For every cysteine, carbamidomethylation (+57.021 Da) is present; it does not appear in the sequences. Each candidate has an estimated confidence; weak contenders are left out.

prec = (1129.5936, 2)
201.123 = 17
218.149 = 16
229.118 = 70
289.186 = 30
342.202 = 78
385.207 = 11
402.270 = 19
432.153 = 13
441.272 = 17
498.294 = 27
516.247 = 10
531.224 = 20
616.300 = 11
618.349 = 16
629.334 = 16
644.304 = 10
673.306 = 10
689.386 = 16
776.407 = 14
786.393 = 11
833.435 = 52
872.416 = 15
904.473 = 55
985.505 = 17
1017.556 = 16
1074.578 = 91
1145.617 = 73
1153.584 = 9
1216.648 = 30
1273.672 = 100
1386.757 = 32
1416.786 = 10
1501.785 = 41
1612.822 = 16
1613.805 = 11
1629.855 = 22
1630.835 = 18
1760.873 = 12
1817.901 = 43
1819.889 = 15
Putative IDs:
- DLIVGMQDLGAAGLAGSASEIAAK, 99%
Modifications: none
Formula: C96H164N26O34S
Intensity explained: 88%
Observed mass: 2257.173 Da
Residues the ladder does not order: D1-L2, S19-E20, A23-K24
Peak annotations:
  218.149 y2
  289.186 y3
  402.270 y4
  618.349 y6
  689.386 y7
  776.407 y8
  833.435 y9
  904.473 y10
  1017.556 y11
  1074.578 y12
  1145.617 y13
  1216.648 y14
  1273.672 y15
  1386.757 y16
  1501.785 y17
  1629.855 y18
  1760.873 y19
  1817.901 y20
  229.118 b2
  342.202 b3
  441.272 b4
  498.294 b5
  629.334 b6
  872.416 b8
  985.505 b9
  1612.822 y18-NH3
  201.123 a2
  385.207 internal EIAA
  432.153 internal GMQD

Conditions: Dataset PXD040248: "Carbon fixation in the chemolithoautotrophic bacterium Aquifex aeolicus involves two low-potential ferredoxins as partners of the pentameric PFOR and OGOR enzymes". The sample comes from Aquifex aeolicus. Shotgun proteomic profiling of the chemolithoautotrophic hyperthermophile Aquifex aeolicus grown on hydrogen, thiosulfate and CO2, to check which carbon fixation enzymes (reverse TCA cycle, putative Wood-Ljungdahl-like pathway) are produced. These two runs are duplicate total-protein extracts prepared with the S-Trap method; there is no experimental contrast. Recorded for this sample: strain: VF5; material: cells; medium: SME mineral medium with thiosulfate under H2/CO2; time: late exponential phase; extract: total protein extract (5% SDS), S-Trap digestion. The enzyme used for digestion was trypsin. Instrument: Q Exactive (fragmentation by HCD).